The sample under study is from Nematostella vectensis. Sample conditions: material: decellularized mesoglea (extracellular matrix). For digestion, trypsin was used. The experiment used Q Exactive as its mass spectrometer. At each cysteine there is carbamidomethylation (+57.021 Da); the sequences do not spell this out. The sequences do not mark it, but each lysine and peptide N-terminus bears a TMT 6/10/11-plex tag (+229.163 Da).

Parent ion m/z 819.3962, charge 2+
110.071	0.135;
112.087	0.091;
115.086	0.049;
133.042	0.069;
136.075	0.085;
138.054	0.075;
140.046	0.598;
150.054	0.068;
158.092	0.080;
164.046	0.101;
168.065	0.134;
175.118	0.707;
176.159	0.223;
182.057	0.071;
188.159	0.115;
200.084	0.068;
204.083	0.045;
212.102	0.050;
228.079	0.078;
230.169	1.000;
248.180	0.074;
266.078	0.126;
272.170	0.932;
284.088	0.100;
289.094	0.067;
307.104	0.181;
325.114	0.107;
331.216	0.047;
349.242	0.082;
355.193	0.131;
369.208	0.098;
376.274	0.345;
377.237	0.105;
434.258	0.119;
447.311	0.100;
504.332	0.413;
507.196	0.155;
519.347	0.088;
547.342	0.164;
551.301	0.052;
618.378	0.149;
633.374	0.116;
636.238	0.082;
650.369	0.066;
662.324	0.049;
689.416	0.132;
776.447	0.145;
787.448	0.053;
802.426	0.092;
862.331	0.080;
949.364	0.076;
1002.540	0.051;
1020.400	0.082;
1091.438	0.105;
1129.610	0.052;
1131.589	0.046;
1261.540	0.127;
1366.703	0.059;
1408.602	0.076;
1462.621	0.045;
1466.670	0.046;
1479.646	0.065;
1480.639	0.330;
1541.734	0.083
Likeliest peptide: FGLAASPEEGCDR
Estimated probability: 99%
Next best: none close
Mods: only the fixed ones
Formula: C66[13C]4H109N18[15N]O24S
Bonds covered: 9 of 12
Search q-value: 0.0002
Protein match: Calcineurin-like phosphoesterase domain-containing protein (NEMVEDRAFT_v1g35673, A7S087)
Location: 38-50
Protein's organism: Nematostella vectensis
Observed mass: 1636.778 Da
Residues whose order the peaks leave open: P7-E8, G10-D12
Annotated peaks: imm. R-NH3 = 112.087, imm. C(cam) = 133.042, y1-NH3 = 158.092, y1 = 175.118, cleaved tag = 230.169, a1 = 349.242, b1 = 377.237, b2 = 434.258, y4 = 507.196, a3 = 519.347, b3 = 547.342, b4 = 618.378, y5 = 636.238, b5 = 689.416, b6 = 776.447, y7 = 862.331, y8 = 949.364, b8 = 1002.540, y9 = 1020.400, y10 = 1091.438, b9 = 1131.589, y12 = 1261.540